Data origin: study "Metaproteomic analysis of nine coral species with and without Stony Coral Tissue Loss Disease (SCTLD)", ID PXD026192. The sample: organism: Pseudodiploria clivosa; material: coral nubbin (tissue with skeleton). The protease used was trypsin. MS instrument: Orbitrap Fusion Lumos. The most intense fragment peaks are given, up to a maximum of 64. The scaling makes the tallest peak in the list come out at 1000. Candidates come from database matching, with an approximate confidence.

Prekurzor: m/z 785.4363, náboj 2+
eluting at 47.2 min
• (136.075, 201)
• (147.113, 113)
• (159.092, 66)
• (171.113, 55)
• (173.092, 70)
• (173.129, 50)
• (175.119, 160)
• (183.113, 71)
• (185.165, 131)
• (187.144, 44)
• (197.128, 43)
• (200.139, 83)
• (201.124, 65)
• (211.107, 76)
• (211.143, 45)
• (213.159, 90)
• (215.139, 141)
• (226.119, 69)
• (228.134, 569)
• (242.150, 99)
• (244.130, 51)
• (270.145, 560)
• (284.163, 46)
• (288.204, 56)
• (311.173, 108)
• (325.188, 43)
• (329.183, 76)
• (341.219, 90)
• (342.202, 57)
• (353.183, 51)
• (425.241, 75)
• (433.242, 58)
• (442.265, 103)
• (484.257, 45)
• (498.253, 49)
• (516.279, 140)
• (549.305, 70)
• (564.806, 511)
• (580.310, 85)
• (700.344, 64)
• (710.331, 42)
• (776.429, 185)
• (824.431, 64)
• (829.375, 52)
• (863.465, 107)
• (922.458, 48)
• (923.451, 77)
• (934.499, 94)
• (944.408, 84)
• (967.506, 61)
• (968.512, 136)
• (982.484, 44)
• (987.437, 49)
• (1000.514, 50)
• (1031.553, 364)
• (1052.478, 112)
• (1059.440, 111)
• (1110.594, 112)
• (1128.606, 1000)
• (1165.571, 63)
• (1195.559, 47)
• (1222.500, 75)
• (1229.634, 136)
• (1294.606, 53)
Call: LNITPPASPVFGASAK [0.99]
Formula: C72H116N18O21
Calculated mass: 1568.8562 Da
Mass error: +1.1 ppm
Matched intensity: 57%
Bonds covered: 10 of 15
Observed mass: 1568.858 Da
Peak annotations: y1 = 147.11, internal-IT-CO = 187.14, internal-PV = 197.13, a2 = 200.14, y2-NH3 = 201.12, b2-NH3 = 211.11, internal-IT = 215.14, b2 = 228.13, internal-SPV = 284.16, internal-NIT-H2O = 311.17, internal-NIT = 329.18, b3 = 341.22, internal-PPAS = 353.18, b4-NH3 = 425.24, y5 = 433.24, b4 = 442.27, y11(2+) = 516.28, internal-PPASPV = 549.31, y12(2+) = 564.81, y6 = 580.31, y8 = 776.43, y9 = 863.47, y10 = 934.50, y11 = 1031.55, y12-H2O = 1110.59, y12 = 1128.61